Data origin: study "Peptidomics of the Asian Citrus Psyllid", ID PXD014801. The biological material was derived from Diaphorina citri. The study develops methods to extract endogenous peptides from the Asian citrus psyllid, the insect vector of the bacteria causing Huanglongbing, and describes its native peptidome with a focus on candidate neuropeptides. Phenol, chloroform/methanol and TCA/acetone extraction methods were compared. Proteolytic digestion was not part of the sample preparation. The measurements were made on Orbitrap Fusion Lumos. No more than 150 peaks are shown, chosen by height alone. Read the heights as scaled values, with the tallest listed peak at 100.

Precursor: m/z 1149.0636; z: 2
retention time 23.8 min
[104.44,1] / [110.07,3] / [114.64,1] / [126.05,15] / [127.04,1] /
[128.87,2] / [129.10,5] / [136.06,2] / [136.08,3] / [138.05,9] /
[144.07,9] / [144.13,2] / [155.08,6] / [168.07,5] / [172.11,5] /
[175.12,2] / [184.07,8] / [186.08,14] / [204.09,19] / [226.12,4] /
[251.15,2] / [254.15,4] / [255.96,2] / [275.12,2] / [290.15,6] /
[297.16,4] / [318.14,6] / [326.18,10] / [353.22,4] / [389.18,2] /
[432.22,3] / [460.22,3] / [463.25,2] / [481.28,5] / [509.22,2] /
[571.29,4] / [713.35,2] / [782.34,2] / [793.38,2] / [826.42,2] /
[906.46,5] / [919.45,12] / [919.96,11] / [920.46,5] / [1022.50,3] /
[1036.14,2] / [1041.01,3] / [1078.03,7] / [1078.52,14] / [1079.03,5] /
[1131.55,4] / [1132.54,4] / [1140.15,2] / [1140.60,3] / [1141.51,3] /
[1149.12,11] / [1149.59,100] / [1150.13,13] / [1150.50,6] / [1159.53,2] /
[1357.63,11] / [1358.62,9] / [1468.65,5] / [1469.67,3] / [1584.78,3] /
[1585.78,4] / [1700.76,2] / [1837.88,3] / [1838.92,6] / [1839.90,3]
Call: AAPGYPGVVQPTHTHAYSHHLG
Conf.: probable, 90%
Mods: none
Mass error: -0.5 ppm
Matched intensity: 26%
Bonds covered: 8 of 21
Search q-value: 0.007
Protein: Uncharacterized protein LOC103514701 (LOC103514701, A0A1S3DAI4)
Ion assignments:
110.07 → H immonium
136.08 → Y immonium
226.12 → internal APG
254.15 → internal PGV
297.16 → b4
318.14 → internal PGY
326.18 → y3
353.22 → internal PGVV
432.22 → a5
460.22 → b5
481.28 → internal PGVVQ
713.35 → b8
919.45 → y17++
919.96 → y17++ M+1
920.46 → y17++ M+2
1078.03 → y20++
1141.51 → y10-H2O
1159.53 → y10
1357.63 → y12
1468.65 → y13-NH3
1584.78 → b16
1585.78 → b16 M+1
1837.88 → y17